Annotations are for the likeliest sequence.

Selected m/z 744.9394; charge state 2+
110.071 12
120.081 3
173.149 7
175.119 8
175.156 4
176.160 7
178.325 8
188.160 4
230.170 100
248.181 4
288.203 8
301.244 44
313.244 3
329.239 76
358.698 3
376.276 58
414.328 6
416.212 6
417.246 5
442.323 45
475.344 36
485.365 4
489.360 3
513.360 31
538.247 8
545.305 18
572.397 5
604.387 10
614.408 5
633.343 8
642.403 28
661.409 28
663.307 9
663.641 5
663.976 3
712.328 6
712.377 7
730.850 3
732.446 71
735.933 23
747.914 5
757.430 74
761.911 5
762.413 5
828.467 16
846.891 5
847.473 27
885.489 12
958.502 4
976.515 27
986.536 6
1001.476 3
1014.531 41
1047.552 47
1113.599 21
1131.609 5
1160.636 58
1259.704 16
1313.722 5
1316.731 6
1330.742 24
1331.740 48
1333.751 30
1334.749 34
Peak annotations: 376.276 y1 +K[+229.1629], 475.344 y2 +V, 604.387 y3 +E, 661.409 y4 +G, 732.446 y5 +A, 847.473 y6 +D, 976.515 y7 +E, 1047.552 y8 +A, 1160.636 y9 +L, 329.239 b1 +[+229.1629]-V, 442.323 b2 +L, 513.360 b3 +A, 642.403 b4 +E, 757.430 b5 +D, 828.467 b6 +A, 885.489 b7 +G, 1014.531 b8 +E, 1113.599 b9 +V, 958.502 y7-H2O, 301.244 a1, 414.328 a2, 485.365 a3, 614.408 a4, 986.536 a8, 735.933 precursor-H2O^2, 230.170 intact tag
ID: [+229.1629]-VLAEDAGEVK[+229.1629]
Posterior probability: 0.99
PTMs: a TMT 6/10/11-plex tag on the N-terminus and a TMT 6/10/11-plex tag on K10 | Formula: C60[13C]8H115N13[15N]2O21 | Monoisotopic mass: 1487.8601 Da | Precursor mass error: +2.8 ppm | Bond coverage: 9 of 9 | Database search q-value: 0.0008 | Observed mass: 1487.864 Da | Residues the ladder does not order: none

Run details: The sample analysed here came from Mus musculus. Digestion enzyme: trypsin. MS used: Orbitrap Fusion Lumos.